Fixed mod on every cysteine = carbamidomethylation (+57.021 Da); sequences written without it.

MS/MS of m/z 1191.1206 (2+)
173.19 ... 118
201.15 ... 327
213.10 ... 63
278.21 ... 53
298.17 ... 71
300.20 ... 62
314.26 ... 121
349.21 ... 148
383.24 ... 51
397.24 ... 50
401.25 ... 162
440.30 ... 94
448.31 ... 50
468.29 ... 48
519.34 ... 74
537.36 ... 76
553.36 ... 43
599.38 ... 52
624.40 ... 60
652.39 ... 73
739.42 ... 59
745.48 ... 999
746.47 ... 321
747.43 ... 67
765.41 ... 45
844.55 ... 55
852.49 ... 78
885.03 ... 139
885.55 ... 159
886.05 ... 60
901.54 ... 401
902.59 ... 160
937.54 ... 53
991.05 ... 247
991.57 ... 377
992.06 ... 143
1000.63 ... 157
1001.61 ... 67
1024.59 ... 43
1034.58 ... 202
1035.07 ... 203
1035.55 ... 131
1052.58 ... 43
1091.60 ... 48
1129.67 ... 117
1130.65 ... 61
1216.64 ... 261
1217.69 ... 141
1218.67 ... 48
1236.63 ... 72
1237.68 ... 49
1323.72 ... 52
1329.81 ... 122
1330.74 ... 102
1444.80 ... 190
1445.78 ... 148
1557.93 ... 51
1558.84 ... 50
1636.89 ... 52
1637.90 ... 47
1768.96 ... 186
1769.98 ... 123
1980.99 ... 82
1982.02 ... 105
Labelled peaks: {"y2 +MK": 278.21, "y3 +A": 349.21, "y4 +V": 448.31, "y5 +A": 519.34, "y7 +PE": 745.48, "y8 +V": 844.55, "y9 +G": 901.54, "y10 +V": 1000.63, "y11 +E": 1129.67, "y12 +S": 1216.64, "y13 +L": 1329.81, "y14 +D": 1444.80, "y15 +L": 1557.93, "y17 +PN": 1768.96, "y17++": 885.03, "y19 +PD": 1980.99, "y19++": 991.05, "b2 +TV": 201.15, "b3 +I": 314.26, "b4 +S": 401.25, "b9": 937.54, "b10 +D": 1052.58, "b16": 1636.89, "b4-H2O": 383.24, "b10-H2O": 1034.58, "a2": 173.19, "a10": 1024.59, "y7 M+1": 746.47, "y9 M+1": 902.59, "y10 M+1": 1001.61, "y11 M+1": 1130.65, "y12 M+1": 1217.69, "y13 M+1": 1330.74, "y14 M+1": 1445.78, "y15 M+1": 1558.84, "b16 M+1": 1637.90, "y17 M+1": 1769.98, "y19 M+1": 1982.02}
Best match: TVISPDPNLDLSEVGVPEAVAMK
Certainty: secure
Chemical formula: C104H173N25O36S | Calculated mass: 2380.2196 Da | Share of listed intensity explained: 72% | Backbone bonds with an ion: 17 of 22 | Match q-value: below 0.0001 | Species: Nitrosopumilus maritimus | Observed mass: 2380.227 Da

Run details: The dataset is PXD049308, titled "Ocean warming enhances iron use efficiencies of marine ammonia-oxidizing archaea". Organism: Nitrosopumilus maritimus SCM1. Experimental condition: strain: SCM1; material: whole cells; medium: trace metal clean medium with 1 mM ammonia. Digestion protease: trypsin. Acquired on Orbitrap Fusion. Fragment m/z values are accurate only to about 0.5.